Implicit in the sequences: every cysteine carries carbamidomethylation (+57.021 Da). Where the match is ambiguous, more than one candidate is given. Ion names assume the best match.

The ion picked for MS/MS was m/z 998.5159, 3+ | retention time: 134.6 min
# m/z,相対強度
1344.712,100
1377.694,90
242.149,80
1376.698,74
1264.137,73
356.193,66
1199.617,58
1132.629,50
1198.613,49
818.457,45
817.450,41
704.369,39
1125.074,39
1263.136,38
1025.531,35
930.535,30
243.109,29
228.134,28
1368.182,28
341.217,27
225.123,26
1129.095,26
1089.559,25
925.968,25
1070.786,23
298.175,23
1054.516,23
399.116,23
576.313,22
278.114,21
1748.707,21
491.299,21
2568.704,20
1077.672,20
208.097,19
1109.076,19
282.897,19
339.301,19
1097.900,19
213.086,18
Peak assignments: 576.313 [y5]; 704.369 [y6]; 817.450 [y7]; 930.535 [y8]; 1132.629 [y10]; 1025.531 [y18++]; 1089.559 [y19++]; 1125.074 [y20++]; 1198.613 [y21++]; 1263.136 [y22++]; 1376.698 [y24++]; 242.149 [b2]; 356.193 [b3]; 1368.182 [y24-NH3++]; 225.123 [b2-NH3]; 228.134 [NL internal]; 243.109 [QN internal]; 341.217 [LLN internal]
Potential peptides:
#1 LQNLEFAQSLLNQQPDTTIIQSTNVR with a sodium ion in place of a proton (+21.982 Da); the site is not settled (40%)

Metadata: organism=Sparus aurata. Skin mucus diluted, solubilised with DTT/EDTA buffer, cleaned up with a 2D clean-up kit, SP3 preparation, trypsin/LysC digestion; nanoLC C18 (50 cm) on Q Exactive, positive DDA top-10 HCD. Experimental condition: material: skin mucus; treatment: hypoxia. Digestion protease: trypsin. Analysis was carried out on Q Exactive.